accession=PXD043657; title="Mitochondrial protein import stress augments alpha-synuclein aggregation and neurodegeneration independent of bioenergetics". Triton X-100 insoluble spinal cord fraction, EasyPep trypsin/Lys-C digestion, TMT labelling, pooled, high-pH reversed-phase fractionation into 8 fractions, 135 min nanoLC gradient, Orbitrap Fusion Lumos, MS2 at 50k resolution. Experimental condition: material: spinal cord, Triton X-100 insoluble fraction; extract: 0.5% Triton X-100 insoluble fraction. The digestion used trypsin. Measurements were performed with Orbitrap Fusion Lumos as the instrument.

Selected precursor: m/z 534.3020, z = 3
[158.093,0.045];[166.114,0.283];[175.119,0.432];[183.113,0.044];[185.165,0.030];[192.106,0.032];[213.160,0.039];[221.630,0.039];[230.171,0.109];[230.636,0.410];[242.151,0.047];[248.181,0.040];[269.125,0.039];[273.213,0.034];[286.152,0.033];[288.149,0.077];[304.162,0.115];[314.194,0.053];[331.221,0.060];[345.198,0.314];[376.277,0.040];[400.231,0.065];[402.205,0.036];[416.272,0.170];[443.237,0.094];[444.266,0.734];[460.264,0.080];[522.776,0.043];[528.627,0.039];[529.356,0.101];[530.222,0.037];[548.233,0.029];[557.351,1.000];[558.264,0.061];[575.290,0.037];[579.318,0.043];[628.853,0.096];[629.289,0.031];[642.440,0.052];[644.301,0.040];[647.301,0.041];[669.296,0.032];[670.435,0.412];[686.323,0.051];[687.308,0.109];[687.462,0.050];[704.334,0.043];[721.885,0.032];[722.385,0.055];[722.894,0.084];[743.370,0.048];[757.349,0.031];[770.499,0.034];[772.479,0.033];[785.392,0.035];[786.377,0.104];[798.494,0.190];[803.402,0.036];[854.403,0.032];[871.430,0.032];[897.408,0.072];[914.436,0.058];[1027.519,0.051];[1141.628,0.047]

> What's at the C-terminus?
Arginine (R)

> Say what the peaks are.
y1 +R at 175.119, y2 +R at 331.221, y2^2+ at 166.114, y3 +E at 460.264, y3^2+ at 230.636, y4 +D at 575.290, y4^2+ at 288.149, y5 +E at 704.334, y6 +V at 803.402, y6^2+ at 402.205, y8^2+ +LQ at 522.776, y9^2+ +L at 579.318, y10^2+ +V at 628.853, b1 +[TMT6plex]-D at 345.198, b2 +V at 444.266, b3 +L at 557.351, b4 +L at 670.435, b5 +Q at 798.494, b8 +VED at 1141.628, y1-NH3 at 158.093, y2-NH3 at 314.194, y3-NH3 at 443.237, y3-H2O^2+ at 221.630, y4-NH3 at 558.264, y5-H2O at 686.323, y5-NH3 at 687.308, y6-H2O at 785.392, y6-NH3 at 786.377, y7-NH3 at 914.436, y8-NH3 at 1027.519, a2 at 416.272, a3 at 529.356, a4 at 642.440, a5 at 770.499, parent-NH3^3+ at 528.627, internal VL-CO at 185.165, internal VL at 213.160, internal LQ at 242.151, internal ER at 286.152, internal EDER at 530.222, cleaved tag at 230.171

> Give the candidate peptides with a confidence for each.
[TMT6plex]-DVLLQVEDERR - 0.99

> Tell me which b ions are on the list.
b1, b2, b3, b4, b5 and b8.